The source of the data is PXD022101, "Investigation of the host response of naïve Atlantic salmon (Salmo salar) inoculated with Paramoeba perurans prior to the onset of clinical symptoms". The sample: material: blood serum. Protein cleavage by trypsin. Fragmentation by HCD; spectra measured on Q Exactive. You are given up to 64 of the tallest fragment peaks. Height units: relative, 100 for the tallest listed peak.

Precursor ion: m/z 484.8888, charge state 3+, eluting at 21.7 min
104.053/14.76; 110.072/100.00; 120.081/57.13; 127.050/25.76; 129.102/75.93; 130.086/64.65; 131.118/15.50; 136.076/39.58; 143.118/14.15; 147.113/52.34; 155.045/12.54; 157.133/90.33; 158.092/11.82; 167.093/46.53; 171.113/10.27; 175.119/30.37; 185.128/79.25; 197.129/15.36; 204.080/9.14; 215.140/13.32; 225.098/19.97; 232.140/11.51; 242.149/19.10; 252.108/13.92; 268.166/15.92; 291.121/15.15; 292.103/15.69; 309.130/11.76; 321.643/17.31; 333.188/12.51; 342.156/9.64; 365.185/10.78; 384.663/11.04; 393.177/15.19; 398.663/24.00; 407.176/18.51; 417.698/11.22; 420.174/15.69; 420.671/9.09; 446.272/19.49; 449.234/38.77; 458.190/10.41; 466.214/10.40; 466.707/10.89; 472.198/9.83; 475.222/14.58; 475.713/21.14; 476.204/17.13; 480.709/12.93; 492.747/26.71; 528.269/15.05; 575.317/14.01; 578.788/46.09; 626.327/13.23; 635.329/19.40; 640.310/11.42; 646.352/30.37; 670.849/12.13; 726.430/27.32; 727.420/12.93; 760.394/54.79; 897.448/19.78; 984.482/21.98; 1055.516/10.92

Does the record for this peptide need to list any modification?
Yes, as follows: carbamidomethylation on H6.

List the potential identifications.
- GNHYFH[+57.0215]FQSMK [very likely, 90%]

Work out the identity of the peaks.
* 147.113 = y1
* 365.185 = y3
* 640.310 = y5
* 417.698 = y6^2
* 309.130 = b3
* 472.198 = b4
* 407.176 = b6^2
* 480.709 = b7^2
* 129.102 = y1-H2O
* 130.086 = y1-NH3
* 155.045 = b2-NH3
* 291.121 = b3-H2O
* 292.103 = b3-NH3
* 398.663 = b6-NH3^2
* 104.053 = imm M
* 110.072 = imm H
* 120.081 = imm F
* 136.076 = imm Y

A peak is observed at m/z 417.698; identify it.
m/z 417.698, ion y6^2, the last 6 residues (HFQSMK), charge 2+.